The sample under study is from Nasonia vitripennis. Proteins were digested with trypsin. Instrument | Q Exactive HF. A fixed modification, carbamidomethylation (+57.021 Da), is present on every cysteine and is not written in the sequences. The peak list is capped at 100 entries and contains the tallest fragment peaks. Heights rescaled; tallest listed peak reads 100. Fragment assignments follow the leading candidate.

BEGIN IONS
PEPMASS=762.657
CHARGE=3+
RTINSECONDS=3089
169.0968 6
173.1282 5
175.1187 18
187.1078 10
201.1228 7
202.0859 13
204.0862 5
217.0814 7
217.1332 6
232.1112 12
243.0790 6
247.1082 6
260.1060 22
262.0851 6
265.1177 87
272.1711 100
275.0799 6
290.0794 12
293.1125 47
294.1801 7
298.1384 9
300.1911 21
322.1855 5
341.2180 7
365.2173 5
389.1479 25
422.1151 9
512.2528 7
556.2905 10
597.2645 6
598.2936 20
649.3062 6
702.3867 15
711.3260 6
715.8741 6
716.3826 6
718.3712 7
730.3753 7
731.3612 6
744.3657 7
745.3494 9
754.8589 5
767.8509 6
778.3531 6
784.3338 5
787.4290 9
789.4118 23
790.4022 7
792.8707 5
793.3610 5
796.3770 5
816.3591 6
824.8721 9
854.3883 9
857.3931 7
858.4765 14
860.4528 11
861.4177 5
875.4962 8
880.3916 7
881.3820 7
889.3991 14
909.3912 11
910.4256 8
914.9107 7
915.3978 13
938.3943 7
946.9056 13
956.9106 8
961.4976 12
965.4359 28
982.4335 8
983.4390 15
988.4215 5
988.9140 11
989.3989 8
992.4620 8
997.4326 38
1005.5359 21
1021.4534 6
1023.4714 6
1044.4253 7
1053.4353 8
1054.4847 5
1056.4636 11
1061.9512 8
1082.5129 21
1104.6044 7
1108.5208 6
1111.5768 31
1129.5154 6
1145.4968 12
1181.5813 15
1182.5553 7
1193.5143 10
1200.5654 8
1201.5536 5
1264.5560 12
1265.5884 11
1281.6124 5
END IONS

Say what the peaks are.
- 265.1177: a2
- 293.1125: b2
- 294.1801: y2
- 365.2173: y3
- 512.2528: y4
- 597.2645: y9 2+
- 649.3062: y5
- 767.8509: y13 2+
- 778.3531: y6
- 792.8707: y14-CH4SO 2+
- 816.3591: y14-NH3 2+
- 824.8721: y14 2+
- 857.3931: y15-CH4SO 2+
- 880.3916: y15-H2O 2+
- 889.3991: y15 2+
- 909.3912: y7
- 914.9107: y16-CH4SO 2+
- 938.3943: y16-NH3 2+
- 946.9056: y16 2+
- 965.4359: y17-CH4SO 2+
- 988.4215: y17-H2O 2+
- 988.9140: y17-NH3 2+
- 992.4620: y8-CH4SO
- 997.4326: y17 2+
- 1053.4353: y18-NH3 2+
- 1056.4636: y8
- 1061.9512: y18 2+
- 1129.5154: y9-CH4SO
- 1193.5143: y9
- 1200.5654: y10-CH4SO
- 1264.5560: y10

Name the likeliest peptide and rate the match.
YETDENNGVAHFMEHM[+15.9949]AFK
Confidence in the match: 99%